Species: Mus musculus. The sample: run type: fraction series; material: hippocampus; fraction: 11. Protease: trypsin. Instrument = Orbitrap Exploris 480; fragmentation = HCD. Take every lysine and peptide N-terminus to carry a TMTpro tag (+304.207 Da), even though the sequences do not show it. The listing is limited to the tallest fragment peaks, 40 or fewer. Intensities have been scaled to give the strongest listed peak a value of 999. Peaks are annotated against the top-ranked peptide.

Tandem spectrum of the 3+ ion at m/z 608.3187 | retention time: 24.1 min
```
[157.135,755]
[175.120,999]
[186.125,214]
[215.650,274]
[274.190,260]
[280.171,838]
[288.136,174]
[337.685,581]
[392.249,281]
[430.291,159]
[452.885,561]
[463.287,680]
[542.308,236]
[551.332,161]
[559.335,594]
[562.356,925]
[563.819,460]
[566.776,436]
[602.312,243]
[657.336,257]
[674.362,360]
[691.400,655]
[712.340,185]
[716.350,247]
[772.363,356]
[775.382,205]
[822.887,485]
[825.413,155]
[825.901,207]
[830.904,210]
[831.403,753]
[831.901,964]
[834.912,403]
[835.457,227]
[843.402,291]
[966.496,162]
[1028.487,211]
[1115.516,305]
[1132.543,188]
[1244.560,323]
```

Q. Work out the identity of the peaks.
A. 175.120 (y1), 274.190 (y2), 430.291 (y3), 215.650 (y3(2+)), 559.335 (y4), 280.171 (y4(2+)), 674.362 (y5), 337.685 (y5(2+)), 1132.543 (y10), 566.776 (y10(2+)), 716.350 (y13(2+)), 392.249 (b1), 463.287 (b2), 562.356 (b3), 691.400 (b4), 835.457 (b6), 775.382 (b12(2+)), 542.308 (y4-17), 657.336 (y5-17), 772.363 (y6-17), 843.402 (y7-17), 1028.487 (y9-17), 1115.516 (y10-17), 1244.560 (y11-17), 602.312 (parent-18(3+))

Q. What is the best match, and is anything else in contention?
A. SAVESGQADDERVR
Certainty: 99%

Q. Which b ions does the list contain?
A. b1, b2, b3, b4, b6 and b12.

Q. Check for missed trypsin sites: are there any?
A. 1 found, after R12.

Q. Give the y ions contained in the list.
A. y1, y2, y3, y4, y5, y10 and y13.

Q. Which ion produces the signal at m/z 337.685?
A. The ion y5(2+) gives the peak at m/z 337.685; it corresponds to the last 5 residues (DERVR), charge 2+.